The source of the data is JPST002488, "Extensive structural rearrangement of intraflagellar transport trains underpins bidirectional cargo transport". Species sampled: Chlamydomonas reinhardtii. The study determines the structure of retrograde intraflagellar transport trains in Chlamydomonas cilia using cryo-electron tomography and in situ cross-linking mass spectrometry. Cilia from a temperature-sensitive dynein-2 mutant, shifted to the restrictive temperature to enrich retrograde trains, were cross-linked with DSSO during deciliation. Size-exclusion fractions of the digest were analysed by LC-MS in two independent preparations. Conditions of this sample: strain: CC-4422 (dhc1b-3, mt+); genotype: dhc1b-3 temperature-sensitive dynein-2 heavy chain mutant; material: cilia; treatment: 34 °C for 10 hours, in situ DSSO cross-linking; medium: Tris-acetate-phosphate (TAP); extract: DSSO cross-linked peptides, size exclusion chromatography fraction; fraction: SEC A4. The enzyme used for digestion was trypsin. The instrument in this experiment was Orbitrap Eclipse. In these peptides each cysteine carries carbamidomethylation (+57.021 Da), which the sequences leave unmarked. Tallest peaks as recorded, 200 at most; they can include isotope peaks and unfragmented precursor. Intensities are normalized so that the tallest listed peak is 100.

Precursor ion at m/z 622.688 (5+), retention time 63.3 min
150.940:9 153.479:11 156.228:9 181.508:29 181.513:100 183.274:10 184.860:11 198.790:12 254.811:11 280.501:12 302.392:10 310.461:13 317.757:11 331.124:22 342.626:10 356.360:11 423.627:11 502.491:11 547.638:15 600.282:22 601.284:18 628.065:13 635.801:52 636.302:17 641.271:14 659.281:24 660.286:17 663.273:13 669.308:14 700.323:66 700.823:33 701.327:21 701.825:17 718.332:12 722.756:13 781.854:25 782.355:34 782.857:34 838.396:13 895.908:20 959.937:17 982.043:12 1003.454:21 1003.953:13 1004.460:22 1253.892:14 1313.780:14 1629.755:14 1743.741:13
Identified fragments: 600.282 y(10)^2+ | 635.801 y(11)^2+ | 700.323 y(12)^2+ | 781.854 y(13)^2+ | 838.396 y(14)^2+ | 895.908 y(15)^2+ | 959.937 y(16)^2+ | 1003.454 y(17)^2+ | 669.308 y(17)^3+ | 718.332 y(18)^3+ | 659.281 b(7) | 641.271 b(7)-H2O | 331.124 internal SQD | 636.302 y(11)^2+ isotope | 660.286 b(7) isotope | 700.823 y(12)^2+ isotope | 701.327 y(12)^2+ 2nd isotope | 701.825 y(12)^2+ 3rd isotope | 782.355 y(13)^2+ isotope | 782.857 y(13)^2+ 2nd isotope | 1003.953 y(17)^2+ isotope | 1004.460 y(17)^2+ 2nd isotope
Best candidate: AGQMEAAINAFSQDLYEAMQQPDDRGPR [fairly confident]
Mods: none | Elemental formula: C130H201N39O46S2 | Monoisotopic mass: 3108.4029 Da | Bonds covered: 10 of 27 | Organism: Chlamydomonas reinhardtii | Observed mass: 3108.404 Da | Residues whose order the peaks leave open: A1-A7, I8-A10, M19-R28